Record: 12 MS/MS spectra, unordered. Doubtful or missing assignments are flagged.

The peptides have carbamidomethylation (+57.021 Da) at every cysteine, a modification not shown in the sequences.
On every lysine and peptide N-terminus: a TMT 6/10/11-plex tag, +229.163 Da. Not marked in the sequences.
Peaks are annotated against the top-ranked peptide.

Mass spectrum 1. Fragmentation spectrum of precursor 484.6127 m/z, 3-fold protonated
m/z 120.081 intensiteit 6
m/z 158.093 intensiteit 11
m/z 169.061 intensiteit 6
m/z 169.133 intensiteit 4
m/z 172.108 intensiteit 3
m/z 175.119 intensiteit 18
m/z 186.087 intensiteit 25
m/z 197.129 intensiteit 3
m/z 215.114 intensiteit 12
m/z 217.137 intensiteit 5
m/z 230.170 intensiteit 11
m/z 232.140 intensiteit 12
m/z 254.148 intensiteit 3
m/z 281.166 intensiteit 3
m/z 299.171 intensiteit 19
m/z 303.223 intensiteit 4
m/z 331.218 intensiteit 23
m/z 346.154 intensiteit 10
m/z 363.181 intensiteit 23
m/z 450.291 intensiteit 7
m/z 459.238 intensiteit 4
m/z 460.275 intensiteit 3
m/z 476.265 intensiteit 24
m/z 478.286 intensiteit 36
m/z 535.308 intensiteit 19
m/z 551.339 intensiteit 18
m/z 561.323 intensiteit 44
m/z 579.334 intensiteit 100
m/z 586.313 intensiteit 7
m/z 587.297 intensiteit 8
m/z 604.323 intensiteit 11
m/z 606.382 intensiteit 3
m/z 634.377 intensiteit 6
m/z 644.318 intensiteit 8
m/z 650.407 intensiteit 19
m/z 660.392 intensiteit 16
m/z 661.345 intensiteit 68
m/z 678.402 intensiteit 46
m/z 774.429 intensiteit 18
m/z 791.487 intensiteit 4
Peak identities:
imm(F) 120.081
y1-NH3 158.093
y1 175.119
y2-NH3 215.114
tag ion 230.170
y2 232.140
y5-H2O²⁺ 281.166
y4 478.286
y5-H2O 561.323
y5 579.334
b4-NH3 644.318
y6-H2O 660.392
b4 661.345
y6 678.402
b5 774.429
y7 791.487
Best candidate: GYPNLVTFVGR [85%]
Error: +1.9 ppm | Bond coverage: 6 of 10

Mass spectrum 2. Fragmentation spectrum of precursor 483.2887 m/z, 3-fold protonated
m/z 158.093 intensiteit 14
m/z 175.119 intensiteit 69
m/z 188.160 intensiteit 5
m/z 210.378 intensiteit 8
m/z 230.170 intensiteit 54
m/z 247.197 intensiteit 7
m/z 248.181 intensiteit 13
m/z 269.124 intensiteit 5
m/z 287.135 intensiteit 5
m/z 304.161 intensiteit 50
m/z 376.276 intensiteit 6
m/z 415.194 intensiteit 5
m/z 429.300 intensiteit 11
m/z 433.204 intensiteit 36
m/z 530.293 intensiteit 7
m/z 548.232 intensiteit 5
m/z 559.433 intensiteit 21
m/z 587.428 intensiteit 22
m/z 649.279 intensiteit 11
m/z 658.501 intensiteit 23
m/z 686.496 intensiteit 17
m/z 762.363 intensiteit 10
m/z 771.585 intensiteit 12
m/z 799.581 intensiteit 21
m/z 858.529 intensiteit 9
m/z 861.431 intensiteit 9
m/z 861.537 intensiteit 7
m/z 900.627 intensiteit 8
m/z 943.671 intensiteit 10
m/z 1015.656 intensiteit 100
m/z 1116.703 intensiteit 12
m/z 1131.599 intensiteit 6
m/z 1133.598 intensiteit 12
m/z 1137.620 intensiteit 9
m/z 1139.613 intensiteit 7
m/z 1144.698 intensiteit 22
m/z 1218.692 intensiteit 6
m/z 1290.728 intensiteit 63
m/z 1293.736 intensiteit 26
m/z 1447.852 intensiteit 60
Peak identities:
y1-NH3 158.093
y1 175.119
tag ion 230.170
y2-NH3 287.135
y2 304.161
y3-H2O 415.194
y3 433.204
y4 548.232
y5 649.279
a3 771.585
b3 799.581
b4 900.627
b5 1015.656
a6 1116.703
b6 1144.698
parent 1447.852
Best candidate: LVKTDEER [90%]
Error: -0.4 ppm | Bond coverage: 5 of 7

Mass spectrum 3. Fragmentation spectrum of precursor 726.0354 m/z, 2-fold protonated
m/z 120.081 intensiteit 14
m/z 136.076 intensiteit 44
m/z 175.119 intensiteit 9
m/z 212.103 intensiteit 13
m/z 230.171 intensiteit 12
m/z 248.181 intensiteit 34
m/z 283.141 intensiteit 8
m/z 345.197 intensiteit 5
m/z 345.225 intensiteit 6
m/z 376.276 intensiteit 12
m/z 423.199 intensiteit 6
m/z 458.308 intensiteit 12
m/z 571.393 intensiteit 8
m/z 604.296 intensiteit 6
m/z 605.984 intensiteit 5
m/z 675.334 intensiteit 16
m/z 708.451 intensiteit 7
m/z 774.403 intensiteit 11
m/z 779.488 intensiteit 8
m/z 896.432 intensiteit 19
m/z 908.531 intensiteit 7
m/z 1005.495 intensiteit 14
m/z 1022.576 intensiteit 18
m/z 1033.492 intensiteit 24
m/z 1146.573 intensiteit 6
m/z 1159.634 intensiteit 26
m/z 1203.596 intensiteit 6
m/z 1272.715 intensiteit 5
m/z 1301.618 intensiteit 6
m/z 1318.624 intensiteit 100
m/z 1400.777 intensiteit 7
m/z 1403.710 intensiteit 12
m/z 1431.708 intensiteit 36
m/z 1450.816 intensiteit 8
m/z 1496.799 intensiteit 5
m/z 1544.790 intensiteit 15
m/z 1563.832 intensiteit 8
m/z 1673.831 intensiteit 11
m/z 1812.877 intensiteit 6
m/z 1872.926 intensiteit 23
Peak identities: nothing assigned
Best candidate: not identified

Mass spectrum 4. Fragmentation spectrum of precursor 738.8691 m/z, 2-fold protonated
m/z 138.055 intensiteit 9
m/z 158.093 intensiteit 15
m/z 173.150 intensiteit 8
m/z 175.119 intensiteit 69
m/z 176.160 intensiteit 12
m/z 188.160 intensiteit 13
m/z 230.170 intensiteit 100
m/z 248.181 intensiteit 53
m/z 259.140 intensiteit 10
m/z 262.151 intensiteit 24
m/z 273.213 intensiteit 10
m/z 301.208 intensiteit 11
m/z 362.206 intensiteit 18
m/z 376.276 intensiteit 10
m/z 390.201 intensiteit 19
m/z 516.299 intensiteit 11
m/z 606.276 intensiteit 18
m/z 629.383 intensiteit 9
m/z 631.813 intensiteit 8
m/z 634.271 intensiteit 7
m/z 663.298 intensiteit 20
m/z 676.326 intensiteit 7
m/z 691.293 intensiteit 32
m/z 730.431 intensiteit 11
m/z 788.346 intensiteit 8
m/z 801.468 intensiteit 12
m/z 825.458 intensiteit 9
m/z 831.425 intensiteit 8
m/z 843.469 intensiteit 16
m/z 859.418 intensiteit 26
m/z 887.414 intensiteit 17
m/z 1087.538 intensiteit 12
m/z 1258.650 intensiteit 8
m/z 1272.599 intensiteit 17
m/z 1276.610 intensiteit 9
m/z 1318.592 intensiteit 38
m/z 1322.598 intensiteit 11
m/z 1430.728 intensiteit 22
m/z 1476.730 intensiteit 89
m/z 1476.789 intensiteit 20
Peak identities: nothing assigned
Best candidate: unassigned

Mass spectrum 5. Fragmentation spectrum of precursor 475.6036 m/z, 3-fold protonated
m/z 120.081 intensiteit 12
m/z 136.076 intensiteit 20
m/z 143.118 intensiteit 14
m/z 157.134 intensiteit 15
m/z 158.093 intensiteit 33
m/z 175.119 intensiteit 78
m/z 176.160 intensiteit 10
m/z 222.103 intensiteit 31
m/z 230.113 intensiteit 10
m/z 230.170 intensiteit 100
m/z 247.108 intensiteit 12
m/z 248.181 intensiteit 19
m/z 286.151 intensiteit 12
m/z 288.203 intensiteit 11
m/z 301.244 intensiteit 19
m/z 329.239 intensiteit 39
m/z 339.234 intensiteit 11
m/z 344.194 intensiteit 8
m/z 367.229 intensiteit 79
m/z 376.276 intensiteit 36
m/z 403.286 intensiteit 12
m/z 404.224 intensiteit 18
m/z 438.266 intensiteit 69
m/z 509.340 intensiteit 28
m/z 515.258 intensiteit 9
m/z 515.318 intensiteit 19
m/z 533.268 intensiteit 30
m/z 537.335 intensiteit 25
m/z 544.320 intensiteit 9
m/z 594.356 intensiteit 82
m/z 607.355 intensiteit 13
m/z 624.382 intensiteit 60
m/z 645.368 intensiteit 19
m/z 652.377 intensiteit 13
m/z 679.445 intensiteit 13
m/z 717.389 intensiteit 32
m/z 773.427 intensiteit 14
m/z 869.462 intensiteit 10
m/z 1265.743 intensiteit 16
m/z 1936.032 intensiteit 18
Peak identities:
y1-NH3 158.093
y1 175.119
tag ion 230.170
y2 288.203
a1 301.244
b1 329.239
b2 515.318
y4 544.320
a3 624.382
y5 645.368
b3 652.377
y6 773.427
Best candidate: VWHQTQQIR [98%]
Error: +0.2 ppm | Bond coverage: 7 of 8

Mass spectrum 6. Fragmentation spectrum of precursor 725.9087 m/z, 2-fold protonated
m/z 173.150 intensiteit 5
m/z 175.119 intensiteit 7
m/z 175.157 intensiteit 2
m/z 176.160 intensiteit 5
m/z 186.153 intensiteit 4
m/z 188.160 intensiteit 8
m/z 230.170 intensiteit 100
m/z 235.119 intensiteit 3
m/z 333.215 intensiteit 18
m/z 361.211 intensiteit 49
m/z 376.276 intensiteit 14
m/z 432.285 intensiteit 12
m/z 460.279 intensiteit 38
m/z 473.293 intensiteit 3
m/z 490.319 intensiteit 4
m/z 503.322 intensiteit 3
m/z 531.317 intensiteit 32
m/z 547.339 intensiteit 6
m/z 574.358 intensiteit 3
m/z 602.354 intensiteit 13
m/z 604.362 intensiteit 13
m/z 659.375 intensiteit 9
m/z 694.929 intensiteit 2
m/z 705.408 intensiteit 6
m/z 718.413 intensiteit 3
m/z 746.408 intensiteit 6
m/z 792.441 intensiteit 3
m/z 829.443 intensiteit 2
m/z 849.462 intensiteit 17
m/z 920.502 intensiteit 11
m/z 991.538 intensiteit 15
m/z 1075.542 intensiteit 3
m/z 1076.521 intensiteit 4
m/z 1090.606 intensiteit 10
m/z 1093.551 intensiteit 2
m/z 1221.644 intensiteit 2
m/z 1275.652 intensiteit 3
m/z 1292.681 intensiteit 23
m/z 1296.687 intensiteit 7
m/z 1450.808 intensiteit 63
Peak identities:
tag ion 230.170
a1 333.215
b1 361.211
y1 376.276
a2 432.285
b2 460.279
y2-NH3 473.293
y2 490.319
a3 503.322
b3 531.317
y3 547.339
y5 705.408
a6 718.413
b6 746.408
y8 920.502
y9 991.538
b10 1075.542
y10 1090.606
parent 1450.808
Best candidate: MVASAGASGNK [50%]; alternatively MVAASGASGNK [40%]
The peaks leave doubt about the order of one residue pair.

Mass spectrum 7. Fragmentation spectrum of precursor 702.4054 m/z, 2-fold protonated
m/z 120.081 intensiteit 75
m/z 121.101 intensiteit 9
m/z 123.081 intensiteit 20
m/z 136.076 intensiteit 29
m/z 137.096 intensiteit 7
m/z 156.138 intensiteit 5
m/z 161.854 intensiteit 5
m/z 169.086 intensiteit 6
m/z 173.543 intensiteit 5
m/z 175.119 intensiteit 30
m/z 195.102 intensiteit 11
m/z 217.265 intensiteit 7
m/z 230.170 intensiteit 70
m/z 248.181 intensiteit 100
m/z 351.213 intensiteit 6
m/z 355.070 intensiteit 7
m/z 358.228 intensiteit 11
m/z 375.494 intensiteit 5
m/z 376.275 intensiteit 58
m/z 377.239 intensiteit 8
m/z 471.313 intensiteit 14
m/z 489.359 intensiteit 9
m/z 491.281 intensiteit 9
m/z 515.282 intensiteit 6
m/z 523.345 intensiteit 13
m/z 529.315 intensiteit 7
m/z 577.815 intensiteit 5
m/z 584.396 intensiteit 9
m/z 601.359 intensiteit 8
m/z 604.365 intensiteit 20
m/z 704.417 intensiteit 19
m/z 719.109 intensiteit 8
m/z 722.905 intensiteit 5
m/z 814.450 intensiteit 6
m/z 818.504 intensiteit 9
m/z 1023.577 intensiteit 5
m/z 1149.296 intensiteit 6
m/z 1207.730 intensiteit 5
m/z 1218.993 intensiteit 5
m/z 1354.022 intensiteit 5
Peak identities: nothing assigned
Best candidate: unassigned

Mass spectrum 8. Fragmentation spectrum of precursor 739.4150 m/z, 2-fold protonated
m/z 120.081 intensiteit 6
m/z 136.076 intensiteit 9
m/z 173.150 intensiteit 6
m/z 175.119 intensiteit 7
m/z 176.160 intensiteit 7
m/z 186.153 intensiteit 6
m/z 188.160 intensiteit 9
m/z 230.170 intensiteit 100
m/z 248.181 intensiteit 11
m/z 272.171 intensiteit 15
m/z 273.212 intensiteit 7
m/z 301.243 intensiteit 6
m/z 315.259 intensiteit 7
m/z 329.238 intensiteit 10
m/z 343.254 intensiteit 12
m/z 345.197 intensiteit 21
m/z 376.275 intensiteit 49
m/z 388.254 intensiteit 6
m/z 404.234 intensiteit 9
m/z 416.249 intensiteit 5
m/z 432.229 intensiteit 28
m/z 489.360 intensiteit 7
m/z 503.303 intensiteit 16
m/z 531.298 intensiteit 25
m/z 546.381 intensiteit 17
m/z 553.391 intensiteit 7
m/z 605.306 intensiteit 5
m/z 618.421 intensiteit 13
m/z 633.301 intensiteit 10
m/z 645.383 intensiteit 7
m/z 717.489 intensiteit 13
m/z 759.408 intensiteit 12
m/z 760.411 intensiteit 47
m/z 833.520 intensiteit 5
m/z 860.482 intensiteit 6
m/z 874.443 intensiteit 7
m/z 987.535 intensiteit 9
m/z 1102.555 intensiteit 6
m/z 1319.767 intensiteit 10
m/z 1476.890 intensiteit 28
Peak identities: nothing assigned
Best candidate: no peptide assigned

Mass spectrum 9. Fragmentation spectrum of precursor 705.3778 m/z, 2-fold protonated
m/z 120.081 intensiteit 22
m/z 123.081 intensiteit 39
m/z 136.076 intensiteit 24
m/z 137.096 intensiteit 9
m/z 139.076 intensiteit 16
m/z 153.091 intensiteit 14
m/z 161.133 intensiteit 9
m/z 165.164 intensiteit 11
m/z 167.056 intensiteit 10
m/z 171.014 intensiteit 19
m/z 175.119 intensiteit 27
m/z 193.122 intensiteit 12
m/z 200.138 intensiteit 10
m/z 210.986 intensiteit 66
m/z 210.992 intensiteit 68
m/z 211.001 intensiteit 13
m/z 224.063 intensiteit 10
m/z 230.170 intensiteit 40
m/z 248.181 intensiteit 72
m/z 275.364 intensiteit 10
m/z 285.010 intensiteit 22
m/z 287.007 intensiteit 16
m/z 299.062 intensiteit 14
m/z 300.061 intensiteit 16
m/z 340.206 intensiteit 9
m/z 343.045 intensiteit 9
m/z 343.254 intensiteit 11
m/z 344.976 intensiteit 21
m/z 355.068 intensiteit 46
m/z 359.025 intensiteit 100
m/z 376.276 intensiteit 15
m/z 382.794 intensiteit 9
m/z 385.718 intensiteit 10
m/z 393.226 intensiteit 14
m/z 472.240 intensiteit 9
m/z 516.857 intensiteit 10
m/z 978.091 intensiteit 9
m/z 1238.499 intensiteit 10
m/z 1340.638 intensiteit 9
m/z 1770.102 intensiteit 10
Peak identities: nothing assigned
Best candidate: unidentified

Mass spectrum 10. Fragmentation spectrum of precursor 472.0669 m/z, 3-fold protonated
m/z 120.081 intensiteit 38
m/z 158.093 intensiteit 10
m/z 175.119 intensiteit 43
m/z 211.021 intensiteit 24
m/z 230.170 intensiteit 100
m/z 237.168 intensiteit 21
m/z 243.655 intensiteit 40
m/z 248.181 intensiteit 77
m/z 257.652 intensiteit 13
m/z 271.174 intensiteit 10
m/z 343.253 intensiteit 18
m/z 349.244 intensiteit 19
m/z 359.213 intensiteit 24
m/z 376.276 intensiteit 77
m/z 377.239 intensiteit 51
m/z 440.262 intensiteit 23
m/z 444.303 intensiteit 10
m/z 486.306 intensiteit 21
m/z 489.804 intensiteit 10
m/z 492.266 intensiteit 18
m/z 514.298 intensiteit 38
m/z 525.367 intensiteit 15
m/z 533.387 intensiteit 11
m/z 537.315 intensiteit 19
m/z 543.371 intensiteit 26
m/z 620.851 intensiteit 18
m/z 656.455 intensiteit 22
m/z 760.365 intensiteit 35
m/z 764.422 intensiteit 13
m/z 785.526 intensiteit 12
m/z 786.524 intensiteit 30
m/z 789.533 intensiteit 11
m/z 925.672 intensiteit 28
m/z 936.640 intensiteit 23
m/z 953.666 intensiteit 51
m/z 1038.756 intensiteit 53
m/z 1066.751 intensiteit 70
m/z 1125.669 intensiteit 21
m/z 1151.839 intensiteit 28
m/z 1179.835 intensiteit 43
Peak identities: nothing assigned
Best candidate: no reliable match

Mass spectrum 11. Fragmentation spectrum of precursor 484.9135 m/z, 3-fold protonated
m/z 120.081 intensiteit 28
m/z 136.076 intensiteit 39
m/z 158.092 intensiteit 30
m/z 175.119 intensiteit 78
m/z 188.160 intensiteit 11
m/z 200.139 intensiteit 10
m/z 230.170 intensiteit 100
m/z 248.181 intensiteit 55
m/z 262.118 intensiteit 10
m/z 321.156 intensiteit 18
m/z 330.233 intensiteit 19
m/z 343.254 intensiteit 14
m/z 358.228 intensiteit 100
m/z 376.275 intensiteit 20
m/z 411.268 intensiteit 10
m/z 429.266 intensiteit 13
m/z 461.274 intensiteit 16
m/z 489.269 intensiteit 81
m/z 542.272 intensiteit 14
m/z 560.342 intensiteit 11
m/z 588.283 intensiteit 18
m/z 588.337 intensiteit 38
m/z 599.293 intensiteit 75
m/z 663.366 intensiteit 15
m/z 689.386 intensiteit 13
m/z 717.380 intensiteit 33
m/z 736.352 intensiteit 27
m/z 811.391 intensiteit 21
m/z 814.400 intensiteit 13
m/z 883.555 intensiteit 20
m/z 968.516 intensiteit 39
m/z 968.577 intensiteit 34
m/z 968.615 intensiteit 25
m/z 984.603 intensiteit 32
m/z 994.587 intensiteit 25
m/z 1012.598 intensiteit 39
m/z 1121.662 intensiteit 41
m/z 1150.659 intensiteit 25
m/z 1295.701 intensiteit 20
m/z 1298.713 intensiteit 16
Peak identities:
imm(F) 120.081
imm(Y) 136.076
y1-NH3 158.092
y1 175.119
tag ion 230.170
int. GGF 262.118
y2-NH3 321.156
a1 330.233
b1 358.228
a2 461.274
b2 489.269
y4 542.272
a3 560.342
b3 588.337
y5 599.293
a4 689.386
b4 717.380
y6 736.352
Best candidate: QMVEHGGFYR [98%]
Error: +0.3 ppm | Bond coverage: 7 of 9

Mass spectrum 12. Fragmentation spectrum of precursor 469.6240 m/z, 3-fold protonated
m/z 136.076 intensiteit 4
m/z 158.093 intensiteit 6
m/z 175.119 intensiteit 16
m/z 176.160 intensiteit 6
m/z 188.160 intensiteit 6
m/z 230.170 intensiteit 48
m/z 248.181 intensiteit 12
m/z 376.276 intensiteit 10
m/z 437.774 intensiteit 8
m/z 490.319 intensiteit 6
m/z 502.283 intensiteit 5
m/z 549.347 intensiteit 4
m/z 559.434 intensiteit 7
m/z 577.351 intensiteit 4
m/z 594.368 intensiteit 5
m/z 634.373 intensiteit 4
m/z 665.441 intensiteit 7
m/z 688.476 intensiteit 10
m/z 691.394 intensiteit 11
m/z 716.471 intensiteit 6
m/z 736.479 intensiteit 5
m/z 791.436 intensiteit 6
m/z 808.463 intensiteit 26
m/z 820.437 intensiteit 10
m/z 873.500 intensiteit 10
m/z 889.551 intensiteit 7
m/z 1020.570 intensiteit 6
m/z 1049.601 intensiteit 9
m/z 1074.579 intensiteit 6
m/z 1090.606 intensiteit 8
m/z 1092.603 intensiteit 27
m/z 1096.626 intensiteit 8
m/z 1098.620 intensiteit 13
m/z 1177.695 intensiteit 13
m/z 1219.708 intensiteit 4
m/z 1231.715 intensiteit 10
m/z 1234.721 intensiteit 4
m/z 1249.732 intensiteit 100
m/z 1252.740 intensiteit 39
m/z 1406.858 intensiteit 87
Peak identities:
tag ion 230.170
y1 376.276
y3 490.319
a1 559.434
y4 577.351
y5 634.373
a2 688.476
y6 691.394
b2 716.471
y7 820.437
parent 1406.858
Best candidate: KEGGSGGK [85%]
Error: +0.3 ppm | Bond coverage: 6 of 7

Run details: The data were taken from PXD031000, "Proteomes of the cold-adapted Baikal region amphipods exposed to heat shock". Recorded for this sample: organism: Eulimnogammarus cyaneus; material: whole body; mixed conditions: heat shock (24.6 °C, 24 h), control 6 °C before and after exposition, pooled reference. Peptides were generated by digestion with trypsin. Acquired on Q Exactive. Fragments with a clear isotope pattern were recalculated as singly charged ions.